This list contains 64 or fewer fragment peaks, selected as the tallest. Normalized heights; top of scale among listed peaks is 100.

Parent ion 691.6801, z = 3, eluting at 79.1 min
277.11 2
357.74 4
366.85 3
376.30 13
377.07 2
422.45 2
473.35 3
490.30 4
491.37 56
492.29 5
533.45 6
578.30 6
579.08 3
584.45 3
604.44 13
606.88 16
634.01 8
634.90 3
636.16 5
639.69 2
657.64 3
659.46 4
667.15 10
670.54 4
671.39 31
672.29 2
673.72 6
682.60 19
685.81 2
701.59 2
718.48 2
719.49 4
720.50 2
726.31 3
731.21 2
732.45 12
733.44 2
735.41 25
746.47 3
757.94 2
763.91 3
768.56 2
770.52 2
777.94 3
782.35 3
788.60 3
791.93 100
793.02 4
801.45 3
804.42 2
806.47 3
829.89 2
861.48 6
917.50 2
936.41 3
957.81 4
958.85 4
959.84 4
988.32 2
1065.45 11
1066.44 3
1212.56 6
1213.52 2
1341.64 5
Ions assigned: 366.85 = y4(2+), 376.30 = y1, 473.35 = y2-H2O, 491.37 = y2, 492.29 = y2 iso1, 533.45 = b6(2+), 604.44 = y3, 606.88 = b7(2+), 671.39 = b8(2+), 732.45 = y4, 733.44 = y4 iso1, 735.41 = b9(2+), 791.93 = b10(2+), 861.48 = y5, 936.41 = b5, 1065.45 = b6, 1066.44 = b6 iso1, 1212.56 = b7, 1213.52 = b7 iso1, 1341.64 = b8
Best candidate: [Acetyl]-M[Oxidation]EMEK[TMT6plex]EFEQIDK[TMT6plex]
P(correct): 0.55
Lower-ranked matches: [Acetyl]-MEM[Oxidation]EK[TMT6plex]EFEQIDK[TMT6plex], probability 0.45
The site of the modification is ambiguous.
Protein match: Tyrosine-protein phosphatase non-receptor type 1 (PTPN1, P18031)
Taxon: Homo sapiens
Observed mass: 2072.018 Da

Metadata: Sampled organism(s): Homo sapiens. Sample conditions: fraction: 5. Cleaved with trypsin. The fragmentation method was CID, and the measurements were made on Orbitrap Fusion Lumos. Fragment m/z values are accurate only to about 0.5.